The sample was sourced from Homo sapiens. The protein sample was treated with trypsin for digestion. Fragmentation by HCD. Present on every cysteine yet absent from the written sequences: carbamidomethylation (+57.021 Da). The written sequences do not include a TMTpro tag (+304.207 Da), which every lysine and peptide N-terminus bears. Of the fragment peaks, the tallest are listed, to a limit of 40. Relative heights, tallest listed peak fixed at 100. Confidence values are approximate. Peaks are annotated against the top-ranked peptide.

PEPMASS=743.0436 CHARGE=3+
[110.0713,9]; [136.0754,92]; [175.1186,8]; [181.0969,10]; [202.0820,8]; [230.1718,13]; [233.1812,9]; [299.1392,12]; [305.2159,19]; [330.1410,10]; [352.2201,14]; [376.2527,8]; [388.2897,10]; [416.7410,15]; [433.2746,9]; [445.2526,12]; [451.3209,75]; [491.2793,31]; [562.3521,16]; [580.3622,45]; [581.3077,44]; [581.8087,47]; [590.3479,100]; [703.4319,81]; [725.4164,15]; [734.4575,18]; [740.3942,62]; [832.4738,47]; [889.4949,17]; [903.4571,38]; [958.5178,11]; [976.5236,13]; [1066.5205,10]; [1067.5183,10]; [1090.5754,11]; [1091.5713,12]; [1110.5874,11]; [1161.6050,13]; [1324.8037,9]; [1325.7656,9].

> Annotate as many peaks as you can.
590.3479	b3+
136.0754	immonium Y
703.4319	b4+
451.3209	y1+
740.3942	y3+
832.4738	b5+
580.3622	y2+
903.4571	y4+
491.2793	b2+
305.2159	intact tag
889.4949	b6+
562.3521	a3+
976.5236	b7+
1161.6050	b9+
1091.5713	b8+ M+1
958.5178	b7-H2O+
1090.5754	b8+
1067.5183	y5+ M+1
330.1410	internal GSNA
1066.5205	y5+
202.0820	internal SN

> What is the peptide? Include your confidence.
  GEVLEGSNAYYCEK: 99%

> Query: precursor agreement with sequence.
A theoretical m/z of 743.0447 puts the error at -1.5 ppm.

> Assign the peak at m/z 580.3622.
m/z 580.3622 = y2+; the last 2 residues (EK), charge 1+.

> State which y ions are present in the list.
y1, y2, y3, y4 and y5.